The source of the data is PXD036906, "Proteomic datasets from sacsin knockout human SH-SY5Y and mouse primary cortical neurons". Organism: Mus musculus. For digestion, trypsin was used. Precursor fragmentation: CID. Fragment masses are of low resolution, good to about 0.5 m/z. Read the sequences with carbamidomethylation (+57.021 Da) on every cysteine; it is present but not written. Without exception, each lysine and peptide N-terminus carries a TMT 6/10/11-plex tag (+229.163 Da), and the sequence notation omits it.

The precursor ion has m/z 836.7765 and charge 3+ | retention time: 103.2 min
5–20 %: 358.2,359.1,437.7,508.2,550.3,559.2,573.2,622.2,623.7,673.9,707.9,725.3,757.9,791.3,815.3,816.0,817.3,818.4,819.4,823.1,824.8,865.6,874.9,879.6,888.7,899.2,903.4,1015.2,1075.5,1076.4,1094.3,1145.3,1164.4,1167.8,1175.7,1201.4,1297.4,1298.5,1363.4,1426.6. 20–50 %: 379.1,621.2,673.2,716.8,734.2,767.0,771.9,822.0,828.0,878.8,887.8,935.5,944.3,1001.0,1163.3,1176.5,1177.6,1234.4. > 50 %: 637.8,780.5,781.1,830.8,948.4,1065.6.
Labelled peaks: 379.1 is y3 +GFR, 508.2 is y4 +E, 621.2 is y5 +I, 734.2 is y6 +I, 948.4 is y8 +LT, 1076.4 is y9 +Q, 1163.3 is y10 +S, 1234.4 is y11 +A, 1363.4 is y12 +E, 1075.5 is y19²⁺, 437.7 is b5²⁺, 1145.3 is b8 +TGI, 637.8 is b9²⁺ +E, 673.2 is b10²⁺ +A, 716.8 is b11²⁺ +S, 781.1 is b12²⁺ +Q, 887.8 is b14²⁺ +LT, 944.3 is b15²⁺ +I, 1001.0 is b16²⁺ +I, 1065.6 is b17²⁺ +E, 1094.3 is b18²⁺ +G, 1167.8 is b19²⁺ +F, 817.3 is y7-H2O, 707.9 is b11-H2O²⁺, 771.9 is b12-H2O²⁺, 878.8 is b14-H2O²⁺, 935.5 is b15-H2O²⁺, 573.2 is b8²⁺ or y10-H2O²⁺, 818.4 is y15²⁺ or y7-NH3, 830.8 is precursor-H2O³⁺, 622.2 is y5 M+1, 1164.4 is y10 M+1
Peptide: ETREETGIEASQLTIIEGFR
Confidence: almost certain
Precursor error: +0.3 ppm | Matched intensity: 65% | Cleavages seen: 13 of 19 | Protein: Bis(5'-nucleosyl)-tetraphosphatase [asymmetrical] (Nudt2, P56380) | Protein positions: 58-77 | Organism: Mus musculus | Residues whose order the peaks leave open: T2-E5, T6-I8, L13-T14